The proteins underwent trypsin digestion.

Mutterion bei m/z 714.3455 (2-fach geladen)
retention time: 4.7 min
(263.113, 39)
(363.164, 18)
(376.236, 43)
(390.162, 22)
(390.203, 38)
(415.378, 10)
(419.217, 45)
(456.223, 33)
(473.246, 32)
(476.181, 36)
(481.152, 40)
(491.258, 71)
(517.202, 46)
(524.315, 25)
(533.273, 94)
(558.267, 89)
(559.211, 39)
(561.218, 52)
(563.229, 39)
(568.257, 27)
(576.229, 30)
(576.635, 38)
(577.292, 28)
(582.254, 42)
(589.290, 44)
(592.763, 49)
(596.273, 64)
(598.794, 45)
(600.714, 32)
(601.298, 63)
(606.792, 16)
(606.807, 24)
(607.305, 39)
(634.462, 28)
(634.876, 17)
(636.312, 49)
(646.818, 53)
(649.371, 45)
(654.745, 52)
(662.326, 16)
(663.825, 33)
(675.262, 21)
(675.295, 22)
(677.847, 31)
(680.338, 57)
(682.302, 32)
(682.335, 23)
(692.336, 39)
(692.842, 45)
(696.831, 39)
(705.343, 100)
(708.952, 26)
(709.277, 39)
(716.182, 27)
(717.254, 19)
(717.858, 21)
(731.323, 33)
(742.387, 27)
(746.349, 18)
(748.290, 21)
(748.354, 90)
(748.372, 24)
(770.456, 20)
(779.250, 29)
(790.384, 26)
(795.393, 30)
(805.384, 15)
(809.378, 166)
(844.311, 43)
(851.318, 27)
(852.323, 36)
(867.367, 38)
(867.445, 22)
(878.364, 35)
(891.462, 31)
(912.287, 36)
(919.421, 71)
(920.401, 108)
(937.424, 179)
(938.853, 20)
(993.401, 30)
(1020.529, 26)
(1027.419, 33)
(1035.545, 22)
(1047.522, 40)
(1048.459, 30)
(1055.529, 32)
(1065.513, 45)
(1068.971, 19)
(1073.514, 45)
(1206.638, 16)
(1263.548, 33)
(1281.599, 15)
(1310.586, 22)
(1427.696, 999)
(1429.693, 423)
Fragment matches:
m/z 419.217: y4
m/z 533.273: y5 +N
m/z 680.338: y6 +F
m/z 809.378: y7 +E
m/z 937.424: y8 +Q
m/z 1065.513: y9 +K
m/z 606.807: y10++ +F
m/z 663.825: y11++ +N
m/z 363.164: b3 +TNF
m/z 491.258: b4 +K
m/z 748.354: b6 +QE
m/z 1281.599: b11
m/z 662.326: y6-H2O
m/z 919.421: y8-H2O
m/z 920.401: y8-NH3
m/z 1047.522: y9-H2O
m/z 473.246: b4-H2O
m/z 601.298: b5-H2O
m/z 731.323: b6-NH3
m/z 582.254: b10-NH3++
m/z 705.343: parent-H2O++
m/z 1427.696: parent
Call: TNFKQEFNGNTK
Match probability: 99%
Formula: C62H94N18O21; Mass error: -5.4 ppm; Share of listed intensity explained: 45%; Bonds covered: 9 of 11; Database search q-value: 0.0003; Precursor neutral mass: 1426.676 Da; Order not shown by the fragments: G9-T11